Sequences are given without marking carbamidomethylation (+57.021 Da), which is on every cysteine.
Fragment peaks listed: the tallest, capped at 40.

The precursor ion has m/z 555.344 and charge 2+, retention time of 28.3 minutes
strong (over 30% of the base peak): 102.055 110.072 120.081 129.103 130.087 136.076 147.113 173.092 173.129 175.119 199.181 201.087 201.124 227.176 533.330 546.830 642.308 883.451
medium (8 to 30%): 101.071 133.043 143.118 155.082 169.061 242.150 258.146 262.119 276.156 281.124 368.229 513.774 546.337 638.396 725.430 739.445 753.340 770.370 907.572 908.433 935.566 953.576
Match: RLTPGISPLR
Est. probability: 99%
Calculated mass: 1108.6717 Da; Matched intensity: 21%; Bond coverage: 5 of 9; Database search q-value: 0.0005; From protein: Rootletin-like isoform X1 (LOC116290534, A0A6P8HCS5); Residues: 2151-2160
Labelled peaks:
y1: 175.119
y3-NH3: 368.229
precursor-H2O++: 546.337
precursor-NH3++: 546.830
b6: 638.396
b7: 725.430
y7: 739.445
a9: 907.572
b9: 935.566
y9: 953.576

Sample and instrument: Source organism: Actinia fragacea. Recorded for this sample: extract: SDT buffer protein extract, trypsin digest. The digestion used trypsin. Acquisition: HCD on Q Exactive HF.